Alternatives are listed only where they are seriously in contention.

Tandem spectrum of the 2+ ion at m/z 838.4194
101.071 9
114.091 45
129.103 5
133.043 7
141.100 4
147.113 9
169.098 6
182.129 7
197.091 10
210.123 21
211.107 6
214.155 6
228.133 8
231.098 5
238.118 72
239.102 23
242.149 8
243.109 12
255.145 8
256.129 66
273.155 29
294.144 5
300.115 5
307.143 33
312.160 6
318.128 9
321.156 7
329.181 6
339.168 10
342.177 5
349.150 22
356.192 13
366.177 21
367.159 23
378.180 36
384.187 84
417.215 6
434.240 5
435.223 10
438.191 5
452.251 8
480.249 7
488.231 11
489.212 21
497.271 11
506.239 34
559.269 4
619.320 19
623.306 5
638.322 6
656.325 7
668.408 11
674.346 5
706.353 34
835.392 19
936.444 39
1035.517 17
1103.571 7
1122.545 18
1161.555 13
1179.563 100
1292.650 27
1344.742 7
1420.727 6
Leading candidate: (ac)-VNQIGSVTESLQAC(cam)K (0.70); alternatively (ac)-VNQIGSVTESIQAC(cam)K (0.30)
Neutral mass: 1674.824 Da
Marked peaks (top candidate):
mz,ion
101.071,Imm-Q
114.091,a1
129.103,y1-H2O
133.043,Imm-C(cam)
147.113,y1
214.155,internal QI-CO
228.133,a2
231.098,internal TE
238.118,b2-H2O
239.102,b2-NH3
242.149,internal QI
243.109,internal NQ
256.129,b2
307.143,y2
318.128,internal TES
329.181,internal SLQ
356.192,a3
366.177,b3-H2O
367.159,b3-NH3
378.180,y3
384.187,b3
480.249,b4-NH3
488.231,y4-H2O
489.212,y4-NH3
497.271,b4
506.239,y4
619.320,y5
706.353,y6
835.392,y7
936.444,y8
1035.517,y9
1122.545,y10
1161.555,y11-H2O
1179.563,y11
1292.650,y12

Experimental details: Sample organism: Homo sapiens. Protease used: trypsin. The experiment used HCD for fragmentation.